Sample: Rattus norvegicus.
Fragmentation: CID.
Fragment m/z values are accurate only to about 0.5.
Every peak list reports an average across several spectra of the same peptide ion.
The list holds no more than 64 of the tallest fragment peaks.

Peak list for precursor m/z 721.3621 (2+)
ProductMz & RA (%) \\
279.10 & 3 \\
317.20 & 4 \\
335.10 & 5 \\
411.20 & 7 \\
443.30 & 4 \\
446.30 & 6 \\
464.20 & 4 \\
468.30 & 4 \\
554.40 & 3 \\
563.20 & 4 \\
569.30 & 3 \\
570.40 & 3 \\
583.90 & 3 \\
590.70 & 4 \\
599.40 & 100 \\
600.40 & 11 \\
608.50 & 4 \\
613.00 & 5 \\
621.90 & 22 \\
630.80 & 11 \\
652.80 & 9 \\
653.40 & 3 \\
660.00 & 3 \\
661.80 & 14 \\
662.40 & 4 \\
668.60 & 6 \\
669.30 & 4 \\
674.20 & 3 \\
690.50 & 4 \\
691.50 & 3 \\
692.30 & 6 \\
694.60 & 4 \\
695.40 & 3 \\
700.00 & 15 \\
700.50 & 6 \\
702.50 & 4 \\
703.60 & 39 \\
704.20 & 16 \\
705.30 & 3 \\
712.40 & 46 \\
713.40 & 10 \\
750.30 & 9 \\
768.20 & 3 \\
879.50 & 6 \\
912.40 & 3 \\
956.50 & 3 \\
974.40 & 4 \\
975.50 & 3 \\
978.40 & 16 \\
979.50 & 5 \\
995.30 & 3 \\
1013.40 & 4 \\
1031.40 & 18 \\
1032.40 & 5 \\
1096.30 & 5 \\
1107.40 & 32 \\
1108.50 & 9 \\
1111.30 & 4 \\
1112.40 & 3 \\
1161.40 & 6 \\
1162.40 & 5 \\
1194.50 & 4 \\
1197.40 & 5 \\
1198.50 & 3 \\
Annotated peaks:
ion	m/z
y3	335.10
y4	464.20
y5	563.20
y6	692.30
y9	974.40
y10	1031.40
b4	411.20
b5	468.30
b8	750.30
b9	879.50
b10	978.40
b11	1107.40
b12	1194.50
y6-H2O	674.20
y9-H2O	956.50
y10-H2O	1013.40
y12-H2O	1197.40
precursor-H2O++	712.40
y9 isotope	975.50
b10 isotope	979.50
y10 isotope	1032.40
b11 isotope	1108.50
Possible sequences:
  LLPSGPGQEVESQT [99%]
Modifications: none
Elemental formula: C61H100N16O24
Monoisotopic mass: 1440.7096 Da
Share of listed intensity explained: 35%
Residues the ladder does not order: L1-S4, P6-Q8, Q13-T14